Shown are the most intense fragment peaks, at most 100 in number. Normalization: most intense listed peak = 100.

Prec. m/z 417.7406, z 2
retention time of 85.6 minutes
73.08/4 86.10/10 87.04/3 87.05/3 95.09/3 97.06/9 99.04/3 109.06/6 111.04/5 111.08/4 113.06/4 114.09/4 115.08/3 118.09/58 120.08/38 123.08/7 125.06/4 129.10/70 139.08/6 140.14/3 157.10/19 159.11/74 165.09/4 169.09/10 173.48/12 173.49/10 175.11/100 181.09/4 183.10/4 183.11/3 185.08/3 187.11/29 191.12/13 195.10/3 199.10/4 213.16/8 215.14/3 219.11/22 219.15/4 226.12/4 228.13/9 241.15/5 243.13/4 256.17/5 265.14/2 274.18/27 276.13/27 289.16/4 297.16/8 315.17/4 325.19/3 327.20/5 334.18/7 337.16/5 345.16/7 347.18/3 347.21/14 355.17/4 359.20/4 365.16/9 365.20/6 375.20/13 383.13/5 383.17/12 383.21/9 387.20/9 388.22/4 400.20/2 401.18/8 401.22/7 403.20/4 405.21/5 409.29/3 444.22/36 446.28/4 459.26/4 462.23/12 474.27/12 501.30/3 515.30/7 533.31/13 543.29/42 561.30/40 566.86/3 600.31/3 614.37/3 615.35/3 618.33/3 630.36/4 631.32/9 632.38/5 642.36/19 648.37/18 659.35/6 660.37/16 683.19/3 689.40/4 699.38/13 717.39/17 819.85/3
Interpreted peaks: 118.09 y1 +V, 175.11 y2 +G, 274.18 y3 +V, 501.30 y6 +AGV, 648.37 y7 +F, 187.11 b2 +SV, 334.18 b3 +F, 405.21 b4 +A, 462.23 b5 +G, 561.30 b6 +V, 660.37 b7 +V, 717.39 b8 +G, 157.10 y2-H2O, 256.17 y3-H2O, 387.20 b4-H2O, 444.22 b5-H2O, 543.29 b6-H2O, 642.36 b7-H2O, 699.38 b8-H2O, 159.11 a2, 533.31 a6, 632.38 a7, 689.40 a8, 191.12 FA-CO internal, 219.11 FA internal, 228.13 AGV internal, 276.13 FAG internal, 327.20 AGVV internal, 375.20 VFAG internal, 120.08 immonium F
Candidate: SVFAGVVGV (very high, 99%)
Mods: none
Theoretical neutral mass: 833.4647 Da
Precursor mass error: +2.3 ppm
Share of listed intensity explained: 62%
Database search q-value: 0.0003
Protein match: Guanylate cyclase soluble subunit alpha-1 (GUCY1A1, Q02108)
Precursor neutral mass: 833.467 Da
Residues the ladder does not order: S1-V2

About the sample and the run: Organism(s): Homo sapiens. Experimental condition: run type: fraction series; strain: SK-N-MC expressing HLA-A*02:01; material: cells; health: Ewing sarcoma; treatment: untreated; extract: HLA class I peptides (bb7.2 immunoprecipitation); fraction: 5. Digestion: none; peptides measured without protease treatment. Measured on Orbitrap Fusion.